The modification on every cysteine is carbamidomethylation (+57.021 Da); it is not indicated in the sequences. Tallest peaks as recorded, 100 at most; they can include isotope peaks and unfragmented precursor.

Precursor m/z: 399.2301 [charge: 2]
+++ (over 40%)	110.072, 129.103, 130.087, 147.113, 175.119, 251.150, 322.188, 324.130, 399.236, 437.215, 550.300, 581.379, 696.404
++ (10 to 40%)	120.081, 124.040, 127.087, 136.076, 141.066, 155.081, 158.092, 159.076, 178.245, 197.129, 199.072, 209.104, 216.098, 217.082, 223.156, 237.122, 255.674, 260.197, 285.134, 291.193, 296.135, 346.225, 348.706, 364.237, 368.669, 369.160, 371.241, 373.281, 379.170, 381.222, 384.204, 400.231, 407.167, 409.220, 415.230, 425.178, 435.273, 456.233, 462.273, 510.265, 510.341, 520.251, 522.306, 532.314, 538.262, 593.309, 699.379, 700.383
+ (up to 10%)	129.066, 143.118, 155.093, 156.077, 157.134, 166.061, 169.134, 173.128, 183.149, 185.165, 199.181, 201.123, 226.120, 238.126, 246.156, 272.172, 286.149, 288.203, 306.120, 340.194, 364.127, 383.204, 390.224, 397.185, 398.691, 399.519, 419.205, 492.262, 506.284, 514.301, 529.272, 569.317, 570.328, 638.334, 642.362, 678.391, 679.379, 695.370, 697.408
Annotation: immonium H 110.072; y1-H2O 129.103; y1-NH3 130.087; y1 147.113; b2-H2O 199.072; b2 217.082; y4++ 255.674; y2 260.197; y5++ 291.193; int AHL 322.188; int N(deam)AH 324.130; y6-NH3++ 340.194; y6++ 348.706; int HLL 364.237; y3 373.281; p-H2O++ 390.224; a4 397.185; b4-H2O 407.167; b4 425.178; int AHLL 435.273; int N(deam)AHL 437.215; a5 510.265; y4 510.341; b5-H2O 520.251; b5 538.262; y5 581.379; y6-NH3 679.379; y6 696.404; y6 isotope 697.408
Peptide matches:
#1 TN(deam)AHLLK, 99%
Mods: deamidation on N2
Mass error: +1.7 ppm
Matched intensity: 48%
Bond coverage: 6 of 6
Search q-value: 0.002

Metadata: organism=Moorella thermoacetica ATCC 39073. Recorded for this sample: strain: ATCC 39073. Digested with trypsin. Run on Orbitrap Fusion Lumos, fragmented with HCD.